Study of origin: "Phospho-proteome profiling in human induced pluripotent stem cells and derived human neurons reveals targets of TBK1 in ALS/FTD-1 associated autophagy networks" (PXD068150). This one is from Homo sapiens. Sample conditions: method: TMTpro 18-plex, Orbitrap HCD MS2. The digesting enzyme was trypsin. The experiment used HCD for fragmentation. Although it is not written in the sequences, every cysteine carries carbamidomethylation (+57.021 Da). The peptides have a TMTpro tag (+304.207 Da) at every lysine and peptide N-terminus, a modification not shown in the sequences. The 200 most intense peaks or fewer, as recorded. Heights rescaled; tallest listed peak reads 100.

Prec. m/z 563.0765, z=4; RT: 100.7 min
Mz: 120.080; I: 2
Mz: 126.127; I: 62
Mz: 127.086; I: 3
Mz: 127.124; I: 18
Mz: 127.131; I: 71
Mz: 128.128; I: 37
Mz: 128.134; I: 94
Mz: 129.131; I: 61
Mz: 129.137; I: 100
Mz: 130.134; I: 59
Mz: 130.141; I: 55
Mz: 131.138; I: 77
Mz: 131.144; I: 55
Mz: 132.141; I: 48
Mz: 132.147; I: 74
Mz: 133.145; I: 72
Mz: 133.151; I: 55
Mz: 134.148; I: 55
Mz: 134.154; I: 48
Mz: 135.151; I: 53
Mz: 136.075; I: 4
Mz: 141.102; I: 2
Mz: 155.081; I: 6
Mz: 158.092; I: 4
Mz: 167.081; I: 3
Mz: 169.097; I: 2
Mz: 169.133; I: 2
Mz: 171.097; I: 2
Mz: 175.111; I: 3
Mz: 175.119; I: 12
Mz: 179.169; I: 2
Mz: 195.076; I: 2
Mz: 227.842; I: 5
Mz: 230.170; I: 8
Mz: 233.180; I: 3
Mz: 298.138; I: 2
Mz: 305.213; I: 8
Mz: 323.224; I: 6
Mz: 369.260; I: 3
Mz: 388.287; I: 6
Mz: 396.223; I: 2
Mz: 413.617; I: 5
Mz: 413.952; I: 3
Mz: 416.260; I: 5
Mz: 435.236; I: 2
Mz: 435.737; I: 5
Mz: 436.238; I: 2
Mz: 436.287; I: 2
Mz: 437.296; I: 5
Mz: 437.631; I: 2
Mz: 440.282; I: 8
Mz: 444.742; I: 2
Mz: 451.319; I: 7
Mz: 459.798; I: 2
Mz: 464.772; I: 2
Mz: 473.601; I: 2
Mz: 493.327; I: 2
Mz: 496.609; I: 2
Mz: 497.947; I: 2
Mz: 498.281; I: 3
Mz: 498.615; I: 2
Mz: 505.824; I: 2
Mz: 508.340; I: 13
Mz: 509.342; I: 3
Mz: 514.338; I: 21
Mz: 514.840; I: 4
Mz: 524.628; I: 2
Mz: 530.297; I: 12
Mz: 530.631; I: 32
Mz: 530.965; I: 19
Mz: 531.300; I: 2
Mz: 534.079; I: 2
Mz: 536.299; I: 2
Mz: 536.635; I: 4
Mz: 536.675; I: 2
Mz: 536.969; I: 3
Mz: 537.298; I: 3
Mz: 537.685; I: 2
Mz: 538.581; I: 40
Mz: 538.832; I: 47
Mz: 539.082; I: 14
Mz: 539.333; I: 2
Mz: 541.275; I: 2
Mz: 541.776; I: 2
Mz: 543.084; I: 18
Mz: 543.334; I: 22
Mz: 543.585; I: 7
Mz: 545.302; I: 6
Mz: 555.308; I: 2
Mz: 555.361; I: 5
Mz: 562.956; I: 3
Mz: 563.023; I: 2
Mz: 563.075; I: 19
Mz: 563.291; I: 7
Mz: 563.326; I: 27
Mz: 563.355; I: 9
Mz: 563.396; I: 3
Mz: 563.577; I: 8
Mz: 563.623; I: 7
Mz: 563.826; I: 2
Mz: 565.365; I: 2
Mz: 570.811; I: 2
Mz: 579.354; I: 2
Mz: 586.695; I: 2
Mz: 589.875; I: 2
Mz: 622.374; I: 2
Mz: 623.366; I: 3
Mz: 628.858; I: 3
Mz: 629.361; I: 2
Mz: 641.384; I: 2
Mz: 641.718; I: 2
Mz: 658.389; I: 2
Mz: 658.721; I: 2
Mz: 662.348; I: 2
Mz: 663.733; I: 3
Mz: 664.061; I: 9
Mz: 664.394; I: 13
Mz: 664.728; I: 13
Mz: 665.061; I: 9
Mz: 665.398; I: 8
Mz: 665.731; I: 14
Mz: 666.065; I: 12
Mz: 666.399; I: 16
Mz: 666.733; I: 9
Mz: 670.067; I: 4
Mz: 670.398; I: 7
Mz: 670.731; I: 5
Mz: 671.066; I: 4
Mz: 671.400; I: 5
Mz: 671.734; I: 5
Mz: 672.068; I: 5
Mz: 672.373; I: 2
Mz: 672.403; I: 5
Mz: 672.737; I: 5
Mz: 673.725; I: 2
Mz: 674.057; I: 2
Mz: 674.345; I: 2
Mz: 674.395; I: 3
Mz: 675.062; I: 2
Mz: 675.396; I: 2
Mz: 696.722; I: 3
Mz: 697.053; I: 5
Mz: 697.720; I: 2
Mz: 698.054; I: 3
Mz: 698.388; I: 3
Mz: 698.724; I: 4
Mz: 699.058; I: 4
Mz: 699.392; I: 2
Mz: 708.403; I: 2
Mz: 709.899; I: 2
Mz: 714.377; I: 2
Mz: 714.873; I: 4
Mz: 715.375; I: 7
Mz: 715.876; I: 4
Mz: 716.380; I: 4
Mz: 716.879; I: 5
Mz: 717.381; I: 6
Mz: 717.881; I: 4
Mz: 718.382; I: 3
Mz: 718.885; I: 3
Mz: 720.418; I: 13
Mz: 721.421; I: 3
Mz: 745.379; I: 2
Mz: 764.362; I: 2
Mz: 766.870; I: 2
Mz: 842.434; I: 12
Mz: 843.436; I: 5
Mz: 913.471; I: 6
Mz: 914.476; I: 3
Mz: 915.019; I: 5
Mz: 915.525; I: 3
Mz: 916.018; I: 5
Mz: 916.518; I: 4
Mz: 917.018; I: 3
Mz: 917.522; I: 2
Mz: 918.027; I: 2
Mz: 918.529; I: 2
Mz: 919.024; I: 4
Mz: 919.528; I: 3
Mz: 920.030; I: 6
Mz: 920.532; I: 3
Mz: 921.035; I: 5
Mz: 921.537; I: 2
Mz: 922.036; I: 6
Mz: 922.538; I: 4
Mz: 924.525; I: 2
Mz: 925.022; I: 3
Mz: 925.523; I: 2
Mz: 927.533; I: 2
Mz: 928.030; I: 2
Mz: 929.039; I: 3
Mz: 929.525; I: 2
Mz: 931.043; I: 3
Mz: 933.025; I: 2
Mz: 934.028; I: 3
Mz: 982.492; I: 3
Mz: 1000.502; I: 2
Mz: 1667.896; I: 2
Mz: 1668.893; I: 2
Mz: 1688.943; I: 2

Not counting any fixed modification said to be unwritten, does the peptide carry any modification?
Yes, it bears phosphorylation on S3.

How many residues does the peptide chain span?
Residues: 11.

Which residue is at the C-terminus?
R (arginine).

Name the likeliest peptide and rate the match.
KKS[Phospho]APAEEQLR (confident)

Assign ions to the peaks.
129.137 (reporter), 128.134 (reporter), 131.138 (reporter), 132.147 (reporter), 133.145 (reporter), 127.131 (reporter), 126.127 (reporter), 129.131 (reporter), 130.134 (reporter), 130.141 (reporter), 131.144 (reporter), 133.151 (reporter), 134.148 (reporter), 135.151 (reporter), 132.141 (reporter), 134.154 (reporter), 538.832 (precursor-98(4+) isotope), 538.581 (precursor-98(4+)), 128.128 (reporter), 563.326 (precursor(4+) isotope), 563.075 (precursor(4+)), 127.124 (reporter), 539.082 (precursor-98(4+) 2nd isotope), 175.119 (y1), 842.434 (y7), 305.213 (whole tag), 563.577 (precursor(4+) 2nd isotope), 913.471 (y8), 545.302 (y4), 843.436 (y7 isotope), 416.260 (y3), 158.092 (y1-17), 982.492 (y9-98), 369.260 (b1(2+)), 914.476 (y8 isotope), 745.379 (y6), 674.345 (y5), 539.333 (precursor-98(4+) 3rd isotope), 563.826 (precursor(4+) 3rd isotope)

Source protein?
PIN2/TERF1-interacting telomerase inhibitor 1 (PINX1, Q96BK5), residues 252 to 262.

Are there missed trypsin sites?
2, C-terminal to K1 and K2.

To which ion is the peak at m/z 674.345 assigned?
m/z: 674.345 | Ion: y5 | Description: the last 5 residues (EEQLR), charge 1+

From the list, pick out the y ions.
y1, y3, y4, y5, y6, y7 and y8.